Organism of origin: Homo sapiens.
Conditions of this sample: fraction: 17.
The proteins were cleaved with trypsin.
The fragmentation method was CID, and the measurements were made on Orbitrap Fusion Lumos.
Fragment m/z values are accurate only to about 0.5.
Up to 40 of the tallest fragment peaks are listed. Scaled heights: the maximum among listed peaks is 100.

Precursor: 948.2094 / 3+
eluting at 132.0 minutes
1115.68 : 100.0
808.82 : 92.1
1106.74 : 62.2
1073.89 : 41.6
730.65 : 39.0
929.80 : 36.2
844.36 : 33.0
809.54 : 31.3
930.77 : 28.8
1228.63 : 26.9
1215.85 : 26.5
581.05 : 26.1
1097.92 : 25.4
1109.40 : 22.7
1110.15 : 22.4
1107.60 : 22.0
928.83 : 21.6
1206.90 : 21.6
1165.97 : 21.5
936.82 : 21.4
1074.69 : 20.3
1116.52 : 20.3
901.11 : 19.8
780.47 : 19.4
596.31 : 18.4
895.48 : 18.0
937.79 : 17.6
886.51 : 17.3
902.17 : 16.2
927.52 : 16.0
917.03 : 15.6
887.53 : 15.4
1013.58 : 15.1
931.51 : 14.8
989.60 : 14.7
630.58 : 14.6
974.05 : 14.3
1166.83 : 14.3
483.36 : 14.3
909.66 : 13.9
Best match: (ac)-AQASLLAC(cam)EGLAGVSLVPTAASK(tmt)K(tmt)
Confidence: 0.90
Formula: C119[13C]8H218N30[15N]2O38S | Calculated monoisotopic mass: 2841.6040 Da | Mass error: +0.8 ppm | Share of listed intensity explained: 28% | From protein: Zinc finger protein 740 (ZNF740, Q8NDX6) | Residues: 2-25 | Neutral mass: 2841.606 Da | Order not fixed by the main ion series: A1-L5, C8-A12, G13-V14, S15-L16, P18-K24
Explained peaks:
1115.68 : 100.0 <?>
808.82 : 92.1 <y12^2>
1106.74 : 62.2 <?>
1073.89 : 41.6 <y17^2>
730.65 : 39.0 <y10^2>
929.80 : 36.2 <?>
844.36 : 33.0 <y13^2 or y21^3>
809.54 : 31.3 <?>
930.77 : 28.8 <?>
1228.63 : 26.9 <?>
1215.85 : 26.5 <?>
581.05 : 26.1 <y7^2>
1097.92 : 25.4 <?>
1109.40 : 22.7 <y18^2>
1110.15 : 22.4 <?>
1107.60 : 22.0 <?>
928.83 : 21.6 <?>
1206.90 : 21.6 <?>
1165.97 : 21.5 <y19^2>
936.82 : 21.4 <?>
1074.69 : 20.3 <?>
1116.52 : 20.3 <?>
901.11 : 19.8 <?>
780.47 : 19.4 <?>
596.31 : 18.4 <?>
895.48 : 18.0 <?>
937.79 : 17.6 <?>
886.51 : 17.3 <?>
902.17 : 16.2 <?>
927.52 : 16.0 <?>
917.03 : 15.6 <?>
887.53 : 15.4 <?>
1013.58 : 15.1 <?>
931.51 : 14.8 <?>
989.60 : 14.7 <?>
630.58 : 14.6 <y8^2>
974.05 : 14.3 <?>
1166.83 : 14.3 <?>
483.36 : 14.3 <?>
909.66 : 13.9 <?>